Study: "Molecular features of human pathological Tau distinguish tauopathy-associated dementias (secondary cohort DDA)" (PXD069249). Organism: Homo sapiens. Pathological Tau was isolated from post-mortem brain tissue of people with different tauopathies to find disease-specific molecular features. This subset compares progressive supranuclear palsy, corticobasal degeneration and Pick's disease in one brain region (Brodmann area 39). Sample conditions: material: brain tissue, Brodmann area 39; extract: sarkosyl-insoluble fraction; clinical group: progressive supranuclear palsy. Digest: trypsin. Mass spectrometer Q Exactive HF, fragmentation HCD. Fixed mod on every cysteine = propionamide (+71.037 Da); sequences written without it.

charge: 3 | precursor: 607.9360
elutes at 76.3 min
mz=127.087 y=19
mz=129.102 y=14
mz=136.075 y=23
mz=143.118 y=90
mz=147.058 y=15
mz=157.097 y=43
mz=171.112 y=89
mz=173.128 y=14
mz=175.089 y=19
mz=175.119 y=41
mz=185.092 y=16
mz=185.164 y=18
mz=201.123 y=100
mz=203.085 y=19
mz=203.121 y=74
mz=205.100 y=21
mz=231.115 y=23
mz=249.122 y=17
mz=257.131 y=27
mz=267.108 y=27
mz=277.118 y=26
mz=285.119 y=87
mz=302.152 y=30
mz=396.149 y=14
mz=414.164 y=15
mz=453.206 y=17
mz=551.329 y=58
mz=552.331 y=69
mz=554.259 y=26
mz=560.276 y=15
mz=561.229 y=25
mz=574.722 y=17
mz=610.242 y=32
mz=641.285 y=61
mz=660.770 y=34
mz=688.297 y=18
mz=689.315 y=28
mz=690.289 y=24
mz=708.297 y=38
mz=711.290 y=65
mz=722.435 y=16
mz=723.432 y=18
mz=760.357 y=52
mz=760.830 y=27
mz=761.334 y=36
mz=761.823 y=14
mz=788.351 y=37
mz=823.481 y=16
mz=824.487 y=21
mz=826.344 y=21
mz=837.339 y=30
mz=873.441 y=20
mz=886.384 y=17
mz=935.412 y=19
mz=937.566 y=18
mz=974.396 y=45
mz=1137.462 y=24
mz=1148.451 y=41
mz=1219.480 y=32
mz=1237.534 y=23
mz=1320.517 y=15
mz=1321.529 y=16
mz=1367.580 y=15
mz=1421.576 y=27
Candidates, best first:
- VAMVTTACHEFFEHE (confidence 0.99)
Mods: only the fixed ones
Source protein: Protein S100-B (S100B, P04271)
Residues: 78-92
Peptide ends: one end was not made by the enzyme
Residues the ladder does not order: V1-A2, H14-E15
Marked peaks:
* 285.119 = y2
* 414.164 = y3
* 561.229 = y4
* 708.297 = y5
* 837.339 = y6
* 974.396 = y7
* 1148.451 = y8
* 574.722 = y8²⁺
* 1219.480 = y9
* 610.242 = y9²⁺
* 1320.517 = y10
* 660.770 = y10²⁺
* 1421.576 = y11
* 711.290 = y11²⁺
* 760.830 = y12²⁺
* 826.344 = y13²⁺
* 171.112 = b2
* 302.152 = b3
* 267.108 = y2-H2O
* 396.149 = y3-H2O
* 690.289 = y5-H2O
* 143.118 = a2
* 173.128 = internal-VT-CO
* 175.089 = internal-AM-CO
* 201.123 = internal-VT
* 203.085 = internal-AM
* 203.121 = internal-MV-CO
* 231.115 = internal-MV
* 249.122 = internal-EF-CO
* 277.118 = internal-EF
* 761.334 = y12²⁺ iso1
* 1321.529 = y10 iso1